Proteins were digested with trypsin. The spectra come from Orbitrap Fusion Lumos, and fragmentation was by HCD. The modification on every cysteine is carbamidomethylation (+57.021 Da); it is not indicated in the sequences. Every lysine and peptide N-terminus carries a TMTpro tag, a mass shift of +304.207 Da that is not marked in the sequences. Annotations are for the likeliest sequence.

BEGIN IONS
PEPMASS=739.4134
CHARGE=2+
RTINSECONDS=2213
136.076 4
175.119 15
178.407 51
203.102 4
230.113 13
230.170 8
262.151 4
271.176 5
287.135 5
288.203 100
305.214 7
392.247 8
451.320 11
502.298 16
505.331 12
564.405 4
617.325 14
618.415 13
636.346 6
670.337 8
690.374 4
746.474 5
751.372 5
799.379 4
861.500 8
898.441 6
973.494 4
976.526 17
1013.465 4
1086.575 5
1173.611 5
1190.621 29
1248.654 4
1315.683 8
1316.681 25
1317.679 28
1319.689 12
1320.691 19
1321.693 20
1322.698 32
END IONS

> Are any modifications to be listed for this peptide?
No, nothing to report.

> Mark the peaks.
175.119 = y(1); 271.176 = y(2)-NH3; 288.203 = y(2); 305.214 = cleaved tag; 392.247 = b(1); 502.298 = y(4); 505.331 = b(2); 617.325 = y(5); 618.415 = b(3); 746.474 = b(4); 861.500 = b(5); 973.494 = y(8); 976.526 = b(6); 1086.575 = y(9); 1190.621 = b(8)

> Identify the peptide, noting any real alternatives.
SLIQDDVDLR [99%]

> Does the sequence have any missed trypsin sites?
No missed cleavages.